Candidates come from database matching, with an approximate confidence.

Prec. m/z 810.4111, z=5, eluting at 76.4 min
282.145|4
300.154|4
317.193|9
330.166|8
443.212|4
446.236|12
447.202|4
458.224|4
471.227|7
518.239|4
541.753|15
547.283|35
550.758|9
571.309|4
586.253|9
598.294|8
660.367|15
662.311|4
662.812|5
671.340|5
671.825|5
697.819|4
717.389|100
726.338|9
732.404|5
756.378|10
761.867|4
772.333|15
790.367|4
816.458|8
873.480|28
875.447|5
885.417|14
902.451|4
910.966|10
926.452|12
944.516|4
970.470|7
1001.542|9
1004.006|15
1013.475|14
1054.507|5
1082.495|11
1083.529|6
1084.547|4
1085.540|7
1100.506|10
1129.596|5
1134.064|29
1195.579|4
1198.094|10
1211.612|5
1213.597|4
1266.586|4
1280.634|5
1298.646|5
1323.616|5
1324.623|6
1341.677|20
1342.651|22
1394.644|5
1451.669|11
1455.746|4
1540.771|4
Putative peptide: VVPLMEDWLQSLEIGAPYWASAHLPDQGAGVGLTEAAR (confident)
Modifications: none | Organism: Cupriavidus necator | Precursor neutral mass: 4047.019 Da | Residues the ladder does not order: V1-W8, L9-Q10, L12-E13, G15-A16, S21-L24, P25-D26, A36-R38
Peaks accounted for:
internal EIG-18: 282.145
internal EIG: 300.154
y3: 317.193
internal SLE: 330.166
y4: 446.236
internal PYW: 447.202
internal QSLE: 458.224
internal PLME: 471.227
internal APYW: 518.239
y5: 547.283
internal PLMED: 586.253
y6: 660.367
y14^2: 671.340
y7: 717.389
y22^3: 756.378
internal PLMEDW: 772.333
y8: 816.458
y9: 873.480
y18^2: 875.447
y19-17^2: 902.451
y19^2: 910.966
y10: 944.516
b8: 970.470
y11: 1001.542
y20^2: 1004.006
y21^2: 1085.540
y12: 1129.596
y22^2: 1134.064
y24^2: 1198.094
b10: 1211.612
b11-18: 1280.634
b11: 1298.646
y14: 1341.677
b13: 1540.771

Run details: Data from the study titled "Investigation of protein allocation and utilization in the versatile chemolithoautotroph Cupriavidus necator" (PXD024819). Organism(s): Cupriavidus necator H16. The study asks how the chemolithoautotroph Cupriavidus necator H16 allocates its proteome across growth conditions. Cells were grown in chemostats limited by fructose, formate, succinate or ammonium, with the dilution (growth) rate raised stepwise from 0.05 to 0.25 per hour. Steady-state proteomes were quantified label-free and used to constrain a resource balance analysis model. Sample conditions: strain: H16 (DSM 428); genome: GCA_000009285.2; material: whole cells; setting: chemostat steady state; medium: minimal medium, ammonium limitation (fructose carbon source); dilution rate: 0.20 per hour. The enzyme used for digestion was trypsin. Data were collected with HCD fragmentation on Q Exactive HF.